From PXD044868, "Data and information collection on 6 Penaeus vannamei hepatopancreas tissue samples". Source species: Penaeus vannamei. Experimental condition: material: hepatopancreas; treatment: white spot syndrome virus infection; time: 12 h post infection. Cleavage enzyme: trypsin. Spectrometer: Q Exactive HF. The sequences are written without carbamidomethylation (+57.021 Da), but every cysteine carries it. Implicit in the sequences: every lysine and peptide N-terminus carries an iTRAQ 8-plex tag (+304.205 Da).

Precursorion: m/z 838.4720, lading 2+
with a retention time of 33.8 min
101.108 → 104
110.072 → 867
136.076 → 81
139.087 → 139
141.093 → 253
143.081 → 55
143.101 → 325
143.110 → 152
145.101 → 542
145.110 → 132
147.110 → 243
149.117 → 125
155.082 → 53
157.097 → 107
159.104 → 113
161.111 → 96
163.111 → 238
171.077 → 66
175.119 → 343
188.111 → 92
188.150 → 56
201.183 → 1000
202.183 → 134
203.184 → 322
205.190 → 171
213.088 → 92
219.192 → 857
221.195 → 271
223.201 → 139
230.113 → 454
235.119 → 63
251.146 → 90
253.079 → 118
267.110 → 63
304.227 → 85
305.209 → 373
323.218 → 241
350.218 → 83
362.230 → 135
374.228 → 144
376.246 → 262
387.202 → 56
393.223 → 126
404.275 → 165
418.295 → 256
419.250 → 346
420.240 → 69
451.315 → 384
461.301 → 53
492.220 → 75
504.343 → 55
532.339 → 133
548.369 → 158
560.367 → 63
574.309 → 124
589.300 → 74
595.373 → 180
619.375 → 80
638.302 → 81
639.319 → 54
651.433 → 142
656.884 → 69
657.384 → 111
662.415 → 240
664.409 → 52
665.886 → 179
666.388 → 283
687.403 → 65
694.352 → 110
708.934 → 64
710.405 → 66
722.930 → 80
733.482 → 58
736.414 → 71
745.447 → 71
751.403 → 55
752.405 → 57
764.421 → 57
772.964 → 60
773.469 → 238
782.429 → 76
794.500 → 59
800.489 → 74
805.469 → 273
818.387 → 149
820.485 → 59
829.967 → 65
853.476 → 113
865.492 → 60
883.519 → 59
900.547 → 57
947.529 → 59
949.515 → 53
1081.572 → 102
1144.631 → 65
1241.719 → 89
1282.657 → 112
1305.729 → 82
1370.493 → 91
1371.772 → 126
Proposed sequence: NISYAIDGSK
Posterior probability: 0.90
Lower-ranked matches: none
Molecular formula: C60[13C]14H122N18[15N]2O23; Matched intensity: 14%; Bonds covered: 8 of 9; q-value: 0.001; Residues whose order the peaks leave open: G8-S9
Explained peaks: imm(Y) (136.076); b1 (419.250); y1 (451.315); a2 (504.343); b2 (532.339); y3 (595.373); b3 (619.375); y4 (710.405); b4-H2O (764.421); b4 (782.429); y5-H2O (805.469); precursor-NH3++ (829.967); b5 (853.476); b6-NH3 (949.515); b7 (1081.572); y8 (1144.631)